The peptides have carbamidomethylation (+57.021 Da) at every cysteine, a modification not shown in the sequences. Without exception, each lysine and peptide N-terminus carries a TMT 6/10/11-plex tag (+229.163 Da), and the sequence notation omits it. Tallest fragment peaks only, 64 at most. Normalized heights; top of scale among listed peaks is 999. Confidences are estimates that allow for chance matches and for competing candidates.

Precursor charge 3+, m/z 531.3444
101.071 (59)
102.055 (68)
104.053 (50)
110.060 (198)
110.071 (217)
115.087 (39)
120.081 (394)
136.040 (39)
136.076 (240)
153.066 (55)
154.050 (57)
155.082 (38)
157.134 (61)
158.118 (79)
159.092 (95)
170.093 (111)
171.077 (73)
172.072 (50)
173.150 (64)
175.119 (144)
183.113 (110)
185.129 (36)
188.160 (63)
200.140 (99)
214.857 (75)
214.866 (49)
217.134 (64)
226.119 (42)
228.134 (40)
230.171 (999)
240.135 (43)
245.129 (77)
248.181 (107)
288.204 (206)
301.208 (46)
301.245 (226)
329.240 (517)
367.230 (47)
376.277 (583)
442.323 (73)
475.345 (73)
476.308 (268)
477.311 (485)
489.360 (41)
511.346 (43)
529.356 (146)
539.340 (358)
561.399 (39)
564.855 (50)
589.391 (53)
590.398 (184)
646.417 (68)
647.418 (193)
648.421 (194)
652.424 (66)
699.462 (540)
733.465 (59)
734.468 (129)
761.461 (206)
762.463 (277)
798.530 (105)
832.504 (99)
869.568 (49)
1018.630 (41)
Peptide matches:
- VLSLGVAALYK (99%)
Monoisotopic mass: 1591.0115 Da
Error: -0.1 ppm
Intensity explained: 42%
Backbone bonds with an ion: 9 of 10
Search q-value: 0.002
From protein: Cytochrome c oxidase subunit 6C (COX6C, P09669)
Position in protein: 28-38
Protein's organism: Homo sapiens
Neutral mass: 1591.011 Da
Peak labels:
101.071 (59) "?"
102.055 (68) "?"
104.053 (50) "?"
110.060 (198) "?"
110.071 (217) "?"
115.087 (39) "?"
120.081 (394) "?"
136.040 (39) "?"
136.076 (240) "Imm-Y"
153.066 (55) "?"
154.050 (57) "?"
155.082 (38) "?"
157.134 (61) "?"
158.118 (79) "?"
159.092 (95) "?"
170.093 (111) "?"
171.077 (73) "?"
172.072 (50) "?"
173.150 (64) "?"
175.119 (144) "?"
183.113 (110) "?"
185.129 (36) "?"
188.160 (63) "?"
200.140 (99) "?"
214.857 (75) "?"
214.866 (49) "?"
217.134 (64) "?"
226.119 (42) "?"
228.134 (40) "internal-GVA"
230.171 (999) "intact tag"
240.135 (43) "?"
245.129 (77) "?"
248.181 (107) "?"
288.204 (206) "?"
301.208 (46) "?"
301.245 (226) "a1"
329.240 (517) "b1"
367.230 (47) "?"
376.277 (583) "y1"
442.323 (73) "b2"
475.345 (73) "?"
476.308 (268) "?"
477.311 (485) "?"
489.360 (41) "?"
511.346 (43) "b3-H2O"
529.356 (146) "b3"
539.340 (358) "y2"
561.399 (39) "?"
564.855 (50) "?"
589.391 (53) "?"
590.398 (184) "?"
646.417 (68) "?"
647.418 (193) "?"
648.421 (194) "?"
652.424 (66) "y3"
699.462 (540) "b5"
733.465 (59) "?"
734.468 (129) "?"
761.461 (206) "?"
762.463 (277) "?"
798.530 (105) "b6"
832.504 (99) "?"
869.568 (49) "b7"
1018.630 (41) "?"

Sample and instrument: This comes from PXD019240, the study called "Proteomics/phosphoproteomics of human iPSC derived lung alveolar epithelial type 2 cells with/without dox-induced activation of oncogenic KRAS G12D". Sampled organism(s): Homo sapiens. The peptides come from proteins digested with trypsin. MS/MS acquired on Q Exactive HF-X. The peak lists were processed by MaxQuant, which moves fragments of known charge to their 1+ m/z.